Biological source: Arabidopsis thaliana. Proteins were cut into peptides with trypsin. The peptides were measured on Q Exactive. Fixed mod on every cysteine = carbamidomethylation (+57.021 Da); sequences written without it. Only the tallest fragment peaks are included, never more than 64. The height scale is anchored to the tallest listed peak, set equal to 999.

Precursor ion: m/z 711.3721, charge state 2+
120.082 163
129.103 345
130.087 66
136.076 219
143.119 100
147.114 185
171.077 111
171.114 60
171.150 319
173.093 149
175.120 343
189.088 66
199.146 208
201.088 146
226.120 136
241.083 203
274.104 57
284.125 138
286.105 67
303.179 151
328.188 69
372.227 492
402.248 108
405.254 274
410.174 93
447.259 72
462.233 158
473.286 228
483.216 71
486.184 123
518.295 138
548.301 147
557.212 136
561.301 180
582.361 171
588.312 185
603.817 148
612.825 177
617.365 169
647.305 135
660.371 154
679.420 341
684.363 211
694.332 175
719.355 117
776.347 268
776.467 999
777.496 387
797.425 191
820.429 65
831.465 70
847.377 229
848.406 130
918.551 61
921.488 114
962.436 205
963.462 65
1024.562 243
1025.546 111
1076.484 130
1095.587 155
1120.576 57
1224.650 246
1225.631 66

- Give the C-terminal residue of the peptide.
  K (lysine).

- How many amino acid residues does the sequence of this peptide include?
  14 amino acid residues.

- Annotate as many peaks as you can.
  147.114 y1 | 372.227 y3 | 582.361 y5 | 679.420 y6 | 776.467 y7 | 918.551 y9 | 201.088 b2 | 129.103 y1-H2O | 130.087 y1-NH3 | 284.125 b3-H2O | 486.184 b5-H2O | 173.093 a2 | 274.104 int(SDA) | 405.254 int(PPPL)

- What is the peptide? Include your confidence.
  EATSDAAPPPLPQK
Posterior probability: 99%

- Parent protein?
  Activator of Hsp90 ATPase AHSA1-like N-terminal domain-containing protein (At5g58110, A0A178UFG4), residues 20 to 33; it is shared, with other genes numbering 1.

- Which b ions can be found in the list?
  b2.

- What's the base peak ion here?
  Ion y7 is the peak at m/z 776.467: the last 7 residues (PPPLPQK), charge 1+.

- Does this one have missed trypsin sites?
  Zero missed sites.